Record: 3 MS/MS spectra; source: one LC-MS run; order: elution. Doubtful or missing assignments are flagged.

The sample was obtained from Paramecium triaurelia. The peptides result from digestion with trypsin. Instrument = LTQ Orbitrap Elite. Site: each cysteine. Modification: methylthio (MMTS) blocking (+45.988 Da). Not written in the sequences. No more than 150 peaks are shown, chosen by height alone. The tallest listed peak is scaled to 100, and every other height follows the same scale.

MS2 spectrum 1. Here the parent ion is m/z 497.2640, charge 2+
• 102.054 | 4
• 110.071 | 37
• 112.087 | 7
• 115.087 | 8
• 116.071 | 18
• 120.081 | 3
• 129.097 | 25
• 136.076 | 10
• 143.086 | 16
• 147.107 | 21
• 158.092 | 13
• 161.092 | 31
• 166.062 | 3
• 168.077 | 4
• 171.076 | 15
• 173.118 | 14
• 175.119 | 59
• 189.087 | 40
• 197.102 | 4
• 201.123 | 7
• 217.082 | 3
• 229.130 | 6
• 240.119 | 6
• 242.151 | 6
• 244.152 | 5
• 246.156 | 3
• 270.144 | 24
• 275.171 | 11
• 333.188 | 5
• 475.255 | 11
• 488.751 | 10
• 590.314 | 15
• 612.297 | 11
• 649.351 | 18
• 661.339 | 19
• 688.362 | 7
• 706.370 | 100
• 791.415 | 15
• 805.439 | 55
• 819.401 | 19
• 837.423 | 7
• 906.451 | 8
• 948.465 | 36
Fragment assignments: no ion series assigned
ID: no confident match
Precursor neutral mass: 992.513 Da

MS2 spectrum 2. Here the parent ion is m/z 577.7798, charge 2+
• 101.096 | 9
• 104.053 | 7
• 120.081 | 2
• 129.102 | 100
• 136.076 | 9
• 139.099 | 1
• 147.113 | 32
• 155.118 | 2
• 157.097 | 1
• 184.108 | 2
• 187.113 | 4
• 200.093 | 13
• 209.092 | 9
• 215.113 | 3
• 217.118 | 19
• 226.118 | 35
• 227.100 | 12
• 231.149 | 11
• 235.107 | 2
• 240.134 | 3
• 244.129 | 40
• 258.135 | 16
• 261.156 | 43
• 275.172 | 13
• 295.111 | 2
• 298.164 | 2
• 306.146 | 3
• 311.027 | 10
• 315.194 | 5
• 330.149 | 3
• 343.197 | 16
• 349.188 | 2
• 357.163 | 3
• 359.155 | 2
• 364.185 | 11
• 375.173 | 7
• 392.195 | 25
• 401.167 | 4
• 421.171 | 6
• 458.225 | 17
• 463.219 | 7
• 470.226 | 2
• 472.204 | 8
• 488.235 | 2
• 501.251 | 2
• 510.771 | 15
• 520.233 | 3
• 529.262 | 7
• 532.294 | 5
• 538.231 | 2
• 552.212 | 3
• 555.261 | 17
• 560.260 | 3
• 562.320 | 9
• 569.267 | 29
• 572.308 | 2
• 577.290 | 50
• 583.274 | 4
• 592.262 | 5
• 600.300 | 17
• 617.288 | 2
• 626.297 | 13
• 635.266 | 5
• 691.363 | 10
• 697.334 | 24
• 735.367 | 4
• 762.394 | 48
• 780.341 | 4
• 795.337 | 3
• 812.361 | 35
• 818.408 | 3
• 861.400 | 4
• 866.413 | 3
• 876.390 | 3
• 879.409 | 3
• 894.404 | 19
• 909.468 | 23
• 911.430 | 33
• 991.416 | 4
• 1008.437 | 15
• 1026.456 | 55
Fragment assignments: y1 at 147.11 | y2 at 261.16 | y3 at 392.20 | y4 at 555.26 | y5 at 626.30 | y6 at 697.33 | y7 at 812.36 | y8 at 911.43 | y9 at 1026.46 | b2 at 244.13 | b3 at 343.20 | b4 at 458.23 | b5 at 529.26 | b6 at 600.30 | b8 at 894.40 | b9 at 1008.44 | y1-H2O at 129.10 | y3-NH3 at 375.17 | y4-NH3 at 538.23 | y7-NH3 at 795.34 | b2-H2O at 226.12 | b2-NH3 at 227.10 | b6-NH3 at 583.27 | b8-H2O at 876.39 | b9-NH3 at 991.42 | a6 at 572.31 | a8 at 866.41 | parent-NH3²⁺ at 569.27 | int AY at 235.11 | int YM at 295.11 | int AAY at 306.15 | int DVDA at 401.17 | int DAAY at 421.17 | M immonium at 104.05 | Y immonium at 136.08
ID: KDVDAAYMNK, probability 99%
Elemental formula: C49H79N13O17S
Intensity explained: 64%
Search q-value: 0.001
Precursor neutral mass: 1153.545 Da
Residues whose order the peaks leave open: none

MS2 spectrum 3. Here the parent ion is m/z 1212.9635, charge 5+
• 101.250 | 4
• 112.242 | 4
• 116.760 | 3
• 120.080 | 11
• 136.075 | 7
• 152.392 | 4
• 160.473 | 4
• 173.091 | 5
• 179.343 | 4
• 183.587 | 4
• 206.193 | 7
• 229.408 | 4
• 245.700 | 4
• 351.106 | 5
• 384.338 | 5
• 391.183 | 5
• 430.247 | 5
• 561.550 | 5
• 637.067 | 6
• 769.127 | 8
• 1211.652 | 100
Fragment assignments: no ion series assigned
ID: not identified
Precursor neutral mass: 6059.781 Da